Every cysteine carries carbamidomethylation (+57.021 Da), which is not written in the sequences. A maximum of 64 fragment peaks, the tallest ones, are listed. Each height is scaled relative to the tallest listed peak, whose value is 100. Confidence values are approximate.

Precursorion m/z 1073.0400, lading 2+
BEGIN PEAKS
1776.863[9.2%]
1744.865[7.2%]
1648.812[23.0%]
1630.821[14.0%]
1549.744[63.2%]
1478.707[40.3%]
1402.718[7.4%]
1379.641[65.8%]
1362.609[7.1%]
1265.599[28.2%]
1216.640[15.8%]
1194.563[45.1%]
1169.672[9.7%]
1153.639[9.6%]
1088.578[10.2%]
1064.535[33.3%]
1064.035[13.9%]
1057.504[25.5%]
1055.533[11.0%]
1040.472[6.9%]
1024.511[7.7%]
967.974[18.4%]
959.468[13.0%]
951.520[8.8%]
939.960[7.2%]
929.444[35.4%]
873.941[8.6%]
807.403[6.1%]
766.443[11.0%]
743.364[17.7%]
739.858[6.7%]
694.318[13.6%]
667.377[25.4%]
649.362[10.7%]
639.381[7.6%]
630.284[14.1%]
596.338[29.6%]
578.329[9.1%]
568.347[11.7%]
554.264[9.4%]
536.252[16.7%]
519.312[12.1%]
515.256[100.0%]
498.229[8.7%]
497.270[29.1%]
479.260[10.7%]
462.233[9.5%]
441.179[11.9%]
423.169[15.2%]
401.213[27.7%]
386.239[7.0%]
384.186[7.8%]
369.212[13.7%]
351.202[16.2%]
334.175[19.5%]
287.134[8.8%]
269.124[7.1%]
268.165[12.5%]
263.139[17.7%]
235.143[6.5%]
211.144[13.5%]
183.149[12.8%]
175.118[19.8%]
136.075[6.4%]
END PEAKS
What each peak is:
175.118	y1
401.213	y3
515.256	y4
630.284	y5
743.364	y6
929.444	y7
1057.504	y8
1194.563	y9
1265.599	y10
1379.641	y11
1478.707	y12
739.858	y12++
1549.744	y13
1648.812	y14
1776.863	y15
967.974	y17++
1024.511	y18++
211.144	b2
268.165	b3
369.212	b4
497.270	b5
596.338	b6
667.377	b7
766.443	b8
951.520	b10
1088.578	b11
1216.640	b12
1402.718	b13
1630.821	b15
1744.865	b16
287.134	y2-NH3
384.186	y3-NH3
498.229	y4-NH3
1040.472	y8-NH3
1362.609	y11-NH3
959.468	y17-NH3++
351.202	b4-H2O
479.260	b5-H2O
578.329	b6-H2O
649.362	b7-H2O
807.403	b15-NH3++
183.149	a2
568.347	a6
639.381	a7
1064.035	prec-H2O++
1064.535	prec-NH3++
Candidate: PLGTQVAVNAHQWLDNPER 99%
Chemical formula: C94H145N29O29 | Theoretical neutral mass: 2144.0763 Da | Backbone bonds with an ion: 17 of 18 | Protein match: Selenide, water dikinase 2 (SEPHS2, Q99611) | Organism: Homo sapiens | Precursor neutral mass: 2144.065 Da

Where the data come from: Species sampled: Homo sapiens. Sample conditions: strain: HEK293; material: cells; extract: total proteome; method: SILAC labelling; fraction: 03. Protein digestion was performed with trypsin. Fragmentation: HCD.